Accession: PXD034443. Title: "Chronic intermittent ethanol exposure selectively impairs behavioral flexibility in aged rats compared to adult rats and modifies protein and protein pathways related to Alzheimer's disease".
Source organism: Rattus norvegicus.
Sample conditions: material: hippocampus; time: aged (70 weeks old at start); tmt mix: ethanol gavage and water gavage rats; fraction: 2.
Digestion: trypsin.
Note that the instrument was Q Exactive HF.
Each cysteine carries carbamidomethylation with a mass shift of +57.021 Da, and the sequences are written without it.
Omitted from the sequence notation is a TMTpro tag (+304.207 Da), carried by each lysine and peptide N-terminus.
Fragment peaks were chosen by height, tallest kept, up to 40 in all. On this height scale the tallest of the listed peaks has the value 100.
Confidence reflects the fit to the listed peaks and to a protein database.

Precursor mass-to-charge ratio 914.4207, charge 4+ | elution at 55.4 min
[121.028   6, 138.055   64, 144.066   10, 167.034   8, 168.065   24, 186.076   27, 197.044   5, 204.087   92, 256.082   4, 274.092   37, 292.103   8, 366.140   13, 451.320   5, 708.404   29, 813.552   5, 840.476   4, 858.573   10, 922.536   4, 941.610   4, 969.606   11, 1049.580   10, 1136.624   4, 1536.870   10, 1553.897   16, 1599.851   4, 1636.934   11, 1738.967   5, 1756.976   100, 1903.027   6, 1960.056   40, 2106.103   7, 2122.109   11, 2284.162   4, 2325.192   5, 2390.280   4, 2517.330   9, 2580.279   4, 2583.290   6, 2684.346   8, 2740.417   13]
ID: GGN(+2100.76)VTLPCK 90%
Mods: an N-glycan of composition HexNAc5Hex4Fuc1NeuAc1 on N3
Chemical formula: C136[13C]14H250N20[15N]4O76S
Theoretical neutral mass: 3653.6507 Da
Precursor error: +0.8 ppm
Bonds covered: 3 of 8
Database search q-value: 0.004
Peak assignments: 138.055 (oxonium HexNAc fragment), 144.066 (oxonium HexNAc fragment), 168.065 (oxonium HexNAc-2H2O), 186.076 (oxonium HexNAc-H2O), 204.087 (oxonium HexNAc), 274.092 (oxonium NeuAc-H2O), 292.103 (oxonium NeuAc), 366.140 (oxonium HexHexNAc), 451.320 (y1), 708.404 (y3), 922.536 (y5), 1553.897 (Y0), 1756.976 (Y1), 1903.027 (Y1+Fuc), 1960.056 (Y2), 2106.103 (Y2+Fuc), 2122.109 (Y3), 2284.162 (Y4)